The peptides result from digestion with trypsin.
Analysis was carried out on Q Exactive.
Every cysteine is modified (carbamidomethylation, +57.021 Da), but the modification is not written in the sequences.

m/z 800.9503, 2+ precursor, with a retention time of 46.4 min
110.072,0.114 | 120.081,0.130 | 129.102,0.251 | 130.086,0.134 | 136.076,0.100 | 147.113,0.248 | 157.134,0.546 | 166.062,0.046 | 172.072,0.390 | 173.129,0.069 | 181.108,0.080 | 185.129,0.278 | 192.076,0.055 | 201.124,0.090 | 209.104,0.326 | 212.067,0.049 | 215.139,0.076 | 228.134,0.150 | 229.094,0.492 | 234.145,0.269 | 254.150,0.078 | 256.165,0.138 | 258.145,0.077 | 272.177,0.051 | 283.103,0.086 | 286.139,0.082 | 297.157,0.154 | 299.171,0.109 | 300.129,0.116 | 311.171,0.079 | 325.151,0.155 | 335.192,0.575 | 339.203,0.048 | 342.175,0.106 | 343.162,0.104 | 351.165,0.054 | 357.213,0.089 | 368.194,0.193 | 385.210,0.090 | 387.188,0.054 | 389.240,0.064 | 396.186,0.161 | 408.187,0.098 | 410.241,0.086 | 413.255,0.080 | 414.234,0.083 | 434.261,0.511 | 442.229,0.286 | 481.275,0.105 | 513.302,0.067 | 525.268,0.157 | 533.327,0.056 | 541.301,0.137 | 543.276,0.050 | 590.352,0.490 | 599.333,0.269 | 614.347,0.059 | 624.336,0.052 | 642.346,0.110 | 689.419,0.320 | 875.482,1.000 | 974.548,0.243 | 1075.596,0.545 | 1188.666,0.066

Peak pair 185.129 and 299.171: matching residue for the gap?
Gap: 114.042 | Match: asparagine (N) | Residue mass: 114.043

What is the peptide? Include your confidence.
#1 ALNGGLTVGEVGVVTSK	0.99

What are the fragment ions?
875.482 y9; 335.192 y3; 157.134 a2; 1075.596 y11; 434.261 y4; 229.094 int(NGG); 590.352 y6; 172.072 int(NG); 689.419 y7; 185.129 b2; 234.145 y2; 129.102 y1-H2O; 147.113 y1; 974.548 y10; 396.186 b5-NH3; 228.134 int(LN); 256.165 int(VGV); 130.086 y1-NH3; 299.171 b3; 342.175 int(LNGG); 343.162 int(GEVG); 385.210 int(VGEV); 201.124 int(TV); 357.213 int(GVVT); 286.139 int(VGE); 258.145 int(TVG); 215.139 int(LT); 173.129 int(TV-CO); 614.347 y13-H2O++; 533.327 y5; 387.188 int(TVGE)